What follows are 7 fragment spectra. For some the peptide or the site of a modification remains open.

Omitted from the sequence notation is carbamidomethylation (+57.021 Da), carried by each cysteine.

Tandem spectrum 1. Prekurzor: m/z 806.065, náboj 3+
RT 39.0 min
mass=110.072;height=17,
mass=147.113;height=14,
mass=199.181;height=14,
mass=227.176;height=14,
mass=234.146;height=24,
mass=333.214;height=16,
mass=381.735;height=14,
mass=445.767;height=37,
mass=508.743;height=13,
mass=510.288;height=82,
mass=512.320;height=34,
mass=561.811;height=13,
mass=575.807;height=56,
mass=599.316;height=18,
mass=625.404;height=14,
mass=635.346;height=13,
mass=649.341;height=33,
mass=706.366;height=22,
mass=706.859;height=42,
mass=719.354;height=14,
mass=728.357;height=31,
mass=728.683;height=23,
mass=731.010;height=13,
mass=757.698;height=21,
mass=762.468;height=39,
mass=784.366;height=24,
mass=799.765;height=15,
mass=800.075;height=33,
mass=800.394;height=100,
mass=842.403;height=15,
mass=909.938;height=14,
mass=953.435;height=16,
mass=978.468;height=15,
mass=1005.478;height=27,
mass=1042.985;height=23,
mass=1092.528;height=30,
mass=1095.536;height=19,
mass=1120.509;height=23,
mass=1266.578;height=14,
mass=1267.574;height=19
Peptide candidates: {"RIIEIHQEMFNYNEHEVSK": "almost certain, 99%"}
Modifications: none | Matched intensity: 62% | Neutral mass: 2415.173 Da
Annotation:
800.394: p-NH3 3+
510.288: b8 2+
575.807: b9 2+
762.468: b6
445.767: b7 2+
512.320: b4
649.341: b10 2+
728.357: y6
234.146: y2
706.366: b11 2+
1267.574: y10 13C
599.316: y5
110.072: Imm-H
333.214: y3
842.403: y7
381.735: b6 2+
147.113: y1
625.404: b5
199.181: internal-II-CO
227.176: internal-II
1266.578: y10

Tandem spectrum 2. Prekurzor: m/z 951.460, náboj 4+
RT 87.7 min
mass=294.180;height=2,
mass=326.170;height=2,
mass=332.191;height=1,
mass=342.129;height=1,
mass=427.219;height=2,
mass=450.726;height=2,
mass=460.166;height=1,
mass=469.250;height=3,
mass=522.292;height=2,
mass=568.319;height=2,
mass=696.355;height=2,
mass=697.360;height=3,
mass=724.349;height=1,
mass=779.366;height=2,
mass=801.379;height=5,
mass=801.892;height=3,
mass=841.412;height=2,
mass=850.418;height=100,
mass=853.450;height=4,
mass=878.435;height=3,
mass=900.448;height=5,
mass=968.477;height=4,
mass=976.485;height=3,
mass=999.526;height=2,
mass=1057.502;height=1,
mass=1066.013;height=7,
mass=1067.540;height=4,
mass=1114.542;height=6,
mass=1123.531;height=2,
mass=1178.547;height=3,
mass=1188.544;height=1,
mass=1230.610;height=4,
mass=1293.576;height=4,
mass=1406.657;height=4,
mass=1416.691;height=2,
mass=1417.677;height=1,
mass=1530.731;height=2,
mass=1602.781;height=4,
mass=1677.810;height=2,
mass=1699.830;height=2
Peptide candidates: {"[Acetyl]-IAVEWESNGQPENNYKTTPPVLDSDGSFFLYSR": "about even, 60%"}
Neutral mass: 3801.811 Da
Annotation:
850.418: y15 2+
1293.576: y11
1602.781: y14
1406.657: y12
1178.547: y10
801.892: y14 2+
976.485: y8
294.180: internal-PPV
1699.830: y15
522.292: internal-PPVLD
1416.691: y25 2+
841.412: y15-H2O 2+

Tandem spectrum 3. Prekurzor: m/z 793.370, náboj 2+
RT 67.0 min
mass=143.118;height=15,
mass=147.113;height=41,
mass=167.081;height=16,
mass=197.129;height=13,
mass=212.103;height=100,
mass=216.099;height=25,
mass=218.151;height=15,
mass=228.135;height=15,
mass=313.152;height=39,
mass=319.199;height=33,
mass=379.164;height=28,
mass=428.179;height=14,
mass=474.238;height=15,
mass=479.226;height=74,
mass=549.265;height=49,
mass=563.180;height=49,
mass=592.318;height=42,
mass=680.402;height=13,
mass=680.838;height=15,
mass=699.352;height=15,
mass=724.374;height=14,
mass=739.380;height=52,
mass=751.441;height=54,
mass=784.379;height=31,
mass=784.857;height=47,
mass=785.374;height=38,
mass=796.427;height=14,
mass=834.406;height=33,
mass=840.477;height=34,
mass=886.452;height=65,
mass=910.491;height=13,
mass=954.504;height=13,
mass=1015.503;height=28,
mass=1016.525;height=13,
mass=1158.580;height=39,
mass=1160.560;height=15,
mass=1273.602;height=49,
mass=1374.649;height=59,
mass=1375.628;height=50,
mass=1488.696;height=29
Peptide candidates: {"PNTN[Deamidated]GSQFFICTAK": "almost certain, 99%"}
Modifications: deamidation on N4 | Matched intensity: 57% | Neutral mass: 1584.725 Da
Annotation:
212.103: b2
479.226: y4
886.452: y7
1374.649: y12
739.380: y6
1273.602: y11
784.857: p-NH3 2+
592.318: y5
147.113: y1
313.152: b3
1158.580: y10
319.199: y3
784.379: p-H2O 2+
1488.696: y13
216.099: internal-NT
218.151: y2
428.179: b4

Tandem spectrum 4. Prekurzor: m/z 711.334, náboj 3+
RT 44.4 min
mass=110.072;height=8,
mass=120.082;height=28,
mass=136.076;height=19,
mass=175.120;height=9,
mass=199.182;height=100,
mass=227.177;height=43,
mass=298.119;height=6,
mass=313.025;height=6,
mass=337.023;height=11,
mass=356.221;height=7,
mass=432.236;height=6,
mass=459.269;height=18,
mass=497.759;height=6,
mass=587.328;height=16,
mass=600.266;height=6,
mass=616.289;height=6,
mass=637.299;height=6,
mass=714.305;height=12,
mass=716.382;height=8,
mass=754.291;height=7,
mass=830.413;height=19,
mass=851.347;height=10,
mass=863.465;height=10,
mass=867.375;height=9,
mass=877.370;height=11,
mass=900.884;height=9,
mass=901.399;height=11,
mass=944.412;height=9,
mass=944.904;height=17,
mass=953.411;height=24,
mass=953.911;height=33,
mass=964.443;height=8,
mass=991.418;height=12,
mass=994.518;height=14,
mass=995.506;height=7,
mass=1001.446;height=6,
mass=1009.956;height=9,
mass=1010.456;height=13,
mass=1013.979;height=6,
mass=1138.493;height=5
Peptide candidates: {"IIEIHQEMFNYNEHEVS": "almost certain, 99%"}
Modifications: none | Matched intensity: 72% | Neutral mass: 2130.980 Da
Annotation:
199.182: a2
227.177: b2
953.911: y15 2+ 13C
120.082: Imm-F
953.411: y15 2+
136.076: Imm-Y
944.904: y15-NH3 2+
994.518: b8
1010.456: y16 2+ 13C
991.418: y8
714.305: y6
877.370: y7
863.465: b7
944.412: y15-H2O 2+
1009.956: y16 2+
964.443: b15 2+
110.072: Imm-H
356.221: b3
1001.446: y16-NH3 2+
1013.979: b16 2+
432.236: b7 2+
497.759: b8 2+
600.266: y5
1138.493: y9

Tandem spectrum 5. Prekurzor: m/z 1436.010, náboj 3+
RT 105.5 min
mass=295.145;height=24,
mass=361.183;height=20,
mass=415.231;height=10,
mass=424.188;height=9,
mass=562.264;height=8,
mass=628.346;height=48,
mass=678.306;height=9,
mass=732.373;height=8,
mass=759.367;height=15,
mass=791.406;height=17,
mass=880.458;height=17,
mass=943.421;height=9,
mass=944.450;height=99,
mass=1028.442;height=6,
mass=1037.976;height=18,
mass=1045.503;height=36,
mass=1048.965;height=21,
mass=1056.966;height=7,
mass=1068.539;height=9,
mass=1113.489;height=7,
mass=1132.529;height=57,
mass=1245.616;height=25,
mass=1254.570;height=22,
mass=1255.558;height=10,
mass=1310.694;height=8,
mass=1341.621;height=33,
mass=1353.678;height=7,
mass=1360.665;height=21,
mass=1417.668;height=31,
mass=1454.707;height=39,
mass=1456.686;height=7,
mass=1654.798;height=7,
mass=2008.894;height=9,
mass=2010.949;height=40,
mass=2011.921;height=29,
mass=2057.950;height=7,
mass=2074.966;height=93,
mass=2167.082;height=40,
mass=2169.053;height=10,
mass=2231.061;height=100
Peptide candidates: {"HETTFNSIMKCDVDIRKDLYANTVLSGGTTM[Oxidation]YPGIADR": "about even, 60%"}
Neutral mass: 4305.008 Da
Annotation:
2231.061: y21
628.346: y6
2167.082: y21-CH4SO
1454.707: y14
1341.621: y13
1417.668: b24-H2O 2+
1254.570: y12
361.183: y3
791.406: y7
562.264: y10-NH3 2+
2057.950: b17-H2O
1654.798: y16

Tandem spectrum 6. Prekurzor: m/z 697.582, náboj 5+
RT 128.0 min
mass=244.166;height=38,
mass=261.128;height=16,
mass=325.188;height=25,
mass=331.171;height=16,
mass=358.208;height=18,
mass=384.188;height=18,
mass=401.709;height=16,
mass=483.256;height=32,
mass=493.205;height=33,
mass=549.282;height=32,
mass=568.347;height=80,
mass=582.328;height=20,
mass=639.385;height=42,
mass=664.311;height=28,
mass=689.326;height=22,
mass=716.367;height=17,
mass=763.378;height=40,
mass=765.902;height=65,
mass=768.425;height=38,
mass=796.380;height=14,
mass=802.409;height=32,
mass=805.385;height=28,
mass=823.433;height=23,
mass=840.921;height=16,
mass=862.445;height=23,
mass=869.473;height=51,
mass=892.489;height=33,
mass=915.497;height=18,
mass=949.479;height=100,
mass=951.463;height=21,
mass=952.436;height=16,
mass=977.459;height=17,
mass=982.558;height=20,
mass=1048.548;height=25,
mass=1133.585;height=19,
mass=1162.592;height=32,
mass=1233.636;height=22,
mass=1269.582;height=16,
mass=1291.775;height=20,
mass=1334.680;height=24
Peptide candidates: {"[Acetyl]-VGKVIPELNGKLTGMAFRVPTANVSVVDLTCR": "highly likely, 85%"}
Modifications: acetylation on the N-terminus | Matched intensity: 39% | Neutral mass: 3482.874 Da
Annotation:
949.479: y8
765.902: y14 2+
763.378: y6
1162.592: y10
549.282: y4
483.256: internal-PTANV
664.311: y5
1048.548: y9
1334.680: y12
862.445: y7
1233.636: y11
384.188: internal-PTAN
716.367: y13 2+

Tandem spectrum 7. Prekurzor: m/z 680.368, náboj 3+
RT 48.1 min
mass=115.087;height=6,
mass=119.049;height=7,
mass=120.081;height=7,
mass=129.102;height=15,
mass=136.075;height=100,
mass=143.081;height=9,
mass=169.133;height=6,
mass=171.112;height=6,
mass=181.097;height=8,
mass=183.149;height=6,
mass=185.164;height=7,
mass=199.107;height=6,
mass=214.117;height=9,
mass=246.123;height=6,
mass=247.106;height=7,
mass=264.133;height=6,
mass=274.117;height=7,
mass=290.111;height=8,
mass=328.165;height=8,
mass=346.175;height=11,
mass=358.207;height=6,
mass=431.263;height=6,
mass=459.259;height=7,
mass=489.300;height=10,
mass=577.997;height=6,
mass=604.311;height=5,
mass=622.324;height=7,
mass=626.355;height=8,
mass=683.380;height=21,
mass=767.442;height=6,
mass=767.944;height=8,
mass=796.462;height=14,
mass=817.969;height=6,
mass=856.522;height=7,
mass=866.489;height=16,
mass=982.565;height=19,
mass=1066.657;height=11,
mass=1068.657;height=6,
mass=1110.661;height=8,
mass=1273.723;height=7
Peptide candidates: {"YSTTTDFIKSVIGHLQTK": "highly likely, 90%"}
Modifications: none | Matched intensity: 50% | Neutral mass: 2038.082 Da
Annotation:
136.075: Imm-Y
683.380: y6
982.565: y9
129.102: y1-H2O
796.462: y7
489.300: y4
1110.661: y10
626.355: y5
120.081: Imm-F
358.207: y3-H2O
171.112: internal-IG

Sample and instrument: Sample from Homo sapiens. The experiment used HCD for fragmentation.